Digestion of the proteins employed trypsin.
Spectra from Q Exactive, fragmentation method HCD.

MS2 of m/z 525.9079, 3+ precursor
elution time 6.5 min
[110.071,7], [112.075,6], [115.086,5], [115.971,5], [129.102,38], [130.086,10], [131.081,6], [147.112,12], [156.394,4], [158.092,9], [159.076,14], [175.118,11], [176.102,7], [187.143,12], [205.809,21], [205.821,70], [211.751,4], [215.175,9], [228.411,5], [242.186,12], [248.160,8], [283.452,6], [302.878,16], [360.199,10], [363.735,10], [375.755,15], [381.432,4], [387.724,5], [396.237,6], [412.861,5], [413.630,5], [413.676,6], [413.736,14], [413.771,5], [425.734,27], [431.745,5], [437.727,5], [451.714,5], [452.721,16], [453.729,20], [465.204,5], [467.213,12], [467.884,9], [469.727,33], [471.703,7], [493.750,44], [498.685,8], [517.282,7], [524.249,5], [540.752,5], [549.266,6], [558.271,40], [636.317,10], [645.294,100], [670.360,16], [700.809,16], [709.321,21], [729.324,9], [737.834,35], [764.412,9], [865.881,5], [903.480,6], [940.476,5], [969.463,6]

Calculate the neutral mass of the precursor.
Subtract 1.00728 from the m/z and multiply the result by 3: 1574.702 Da.

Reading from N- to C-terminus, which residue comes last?
The residue is arginine (R).

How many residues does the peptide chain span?
The peptide has 13 residues.

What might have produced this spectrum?
TGQC[Propionamide]EC[Carbamidomethyl]RPNVQGR (0.90)

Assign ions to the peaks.
645.294 [y10^2], 493.750 [y8^2], 558.271 [y9^2], 737.834 [y12^2], 709.321 [y11^2], 670.360 [y6], 700.809 [y11-NH3^2], 413.736 [y7^2], 159.076 [b2], 175.118 [y1], 360.199 [y3], 729.324 [y12-NH3^2], 158.092 [y1-NH3], 549.266 [y9-H2O^2], 131.081 [a2], 969.463 [y8-NH3]

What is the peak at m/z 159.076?
The ion b2 accounts for m/z 159.076: the first 2 residues (TG), charge 1+.

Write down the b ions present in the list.
b2.

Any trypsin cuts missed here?
None.

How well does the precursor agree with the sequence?
The error is -1.5 ppm, given a calculated m/z of 525.9087.